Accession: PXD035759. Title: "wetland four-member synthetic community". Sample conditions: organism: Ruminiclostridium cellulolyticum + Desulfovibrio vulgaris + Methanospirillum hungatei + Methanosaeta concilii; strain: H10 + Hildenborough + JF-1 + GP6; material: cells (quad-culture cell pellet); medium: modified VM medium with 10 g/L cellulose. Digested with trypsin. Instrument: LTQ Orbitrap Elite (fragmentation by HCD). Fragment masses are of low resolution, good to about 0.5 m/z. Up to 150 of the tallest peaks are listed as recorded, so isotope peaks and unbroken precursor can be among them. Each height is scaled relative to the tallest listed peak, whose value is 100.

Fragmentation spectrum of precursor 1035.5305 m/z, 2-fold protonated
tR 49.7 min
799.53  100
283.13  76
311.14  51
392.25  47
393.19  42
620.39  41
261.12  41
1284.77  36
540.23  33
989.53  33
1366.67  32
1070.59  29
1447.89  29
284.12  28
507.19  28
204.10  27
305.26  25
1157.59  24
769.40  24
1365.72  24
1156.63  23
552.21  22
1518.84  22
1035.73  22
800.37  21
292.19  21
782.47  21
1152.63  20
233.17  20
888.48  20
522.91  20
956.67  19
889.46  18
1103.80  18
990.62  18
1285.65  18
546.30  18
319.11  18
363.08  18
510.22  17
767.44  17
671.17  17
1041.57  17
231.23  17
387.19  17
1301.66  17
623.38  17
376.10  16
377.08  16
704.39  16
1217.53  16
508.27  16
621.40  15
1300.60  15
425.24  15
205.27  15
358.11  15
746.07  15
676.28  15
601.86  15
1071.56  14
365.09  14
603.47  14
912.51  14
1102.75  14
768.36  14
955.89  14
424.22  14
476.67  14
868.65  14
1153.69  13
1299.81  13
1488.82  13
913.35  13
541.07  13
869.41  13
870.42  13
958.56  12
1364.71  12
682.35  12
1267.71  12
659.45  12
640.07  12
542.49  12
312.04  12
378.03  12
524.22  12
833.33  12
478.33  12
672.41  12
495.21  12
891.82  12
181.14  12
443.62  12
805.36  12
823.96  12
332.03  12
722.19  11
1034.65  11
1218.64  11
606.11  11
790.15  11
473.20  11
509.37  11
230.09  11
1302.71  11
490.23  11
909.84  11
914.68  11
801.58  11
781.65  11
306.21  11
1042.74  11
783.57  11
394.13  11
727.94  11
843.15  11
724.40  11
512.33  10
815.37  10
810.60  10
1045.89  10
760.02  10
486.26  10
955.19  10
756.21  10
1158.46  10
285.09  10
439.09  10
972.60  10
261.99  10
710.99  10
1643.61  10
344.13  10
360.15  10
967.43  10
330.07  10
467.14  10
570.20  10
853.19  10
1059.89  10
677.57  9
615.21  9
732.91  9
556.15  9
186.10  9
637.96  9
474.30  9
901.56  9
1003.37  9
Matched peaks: 490.23: y5, 603.47: y6 +L, 799.53: y8 +PV, 912.51: y9 +I, 1041.57: y10 +E, 1156.63: y11 +D, 1284.77: y12 +Q, 1447.89: y13 +Y, 1518.84: y14 +A, 261.12: b2 +IF, 424.22: b3 +Y, 623.38: b5 +QA, 231.23: y2-17, 782.47: y8-17, 1267.71: y12-17, 769.40: b6-17, 233.17: a2, 783.57: y8-17 iso1, 800.37: y8 iso1, 1042.74: y10 iso1, 1285.65: y12 iso1
Proposed peptide: IFYQAYQDEIPVLNGATK
Certainty: secure, 99%
Modifications: none | Molecular formula: C96H144N22O29 | Mass error: -0.2 ppm | Intensity explained: 20% | Backbone bonds with an ion: 11 of 17 | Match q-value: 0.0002 | Protein match: Probable pectate lyase C (Ccel_1656, B8I2L4) | Observed mass: 2069.046 Da